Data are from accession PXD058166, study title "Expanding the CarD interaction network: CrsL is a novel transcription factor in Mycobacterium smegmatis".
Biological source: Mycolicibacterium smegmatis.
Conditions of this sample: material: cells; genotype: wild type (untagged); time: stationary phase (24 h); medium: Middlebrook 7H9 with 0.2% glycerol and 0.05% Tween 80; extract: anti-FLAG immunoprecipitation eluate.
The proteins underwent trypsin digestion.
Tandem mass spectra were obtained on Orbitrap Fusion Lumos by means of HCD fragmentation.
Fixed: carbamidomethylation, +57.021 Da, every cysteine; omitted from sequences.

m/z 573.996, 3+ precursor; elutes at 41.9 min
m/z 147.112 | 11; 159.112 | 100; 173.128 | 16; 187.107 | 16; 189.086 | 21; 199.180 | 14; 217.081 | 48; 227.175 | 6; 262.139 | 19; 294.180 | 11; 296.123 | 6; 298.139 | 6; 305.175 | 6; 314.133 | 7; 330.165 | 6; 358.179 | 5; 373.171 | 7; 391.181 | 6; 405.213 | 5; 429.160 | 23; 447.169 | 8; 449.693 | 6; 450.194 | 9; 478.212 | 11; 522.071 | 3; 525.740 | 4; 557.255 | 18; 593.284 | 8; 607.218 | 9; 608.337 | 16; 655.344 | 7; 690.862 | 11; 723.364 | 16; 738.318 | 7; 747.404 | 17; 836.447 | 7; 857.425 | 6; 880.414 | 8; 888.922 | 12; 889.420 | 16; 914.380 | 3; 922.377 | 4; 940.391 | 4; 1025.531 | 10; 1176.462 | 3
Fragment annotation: 147.112 = y_1 | 199.180 = a_2 | 227.175 = b_2 | 655.344 = y_13^2 | 690.862 = y_14^2 | 747.404 = y_15^2 | 1025.531 = y_10
Proposed peptide: LLLANAVHEGLLQGGSK
Conf.: probable, 90%
Mods: none
Calculated monoisotopic mass: 1718.9679 Da
Matched intensity: 14%
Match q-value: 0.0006
Protein match: Transposase fusion protein (MSMEI_1628, I7F955)
Species: Mycolicibacterium smegmatis
Measured neutral mass: 1718.966 Da
Stretches of unproven order: N5-V7, H8-S16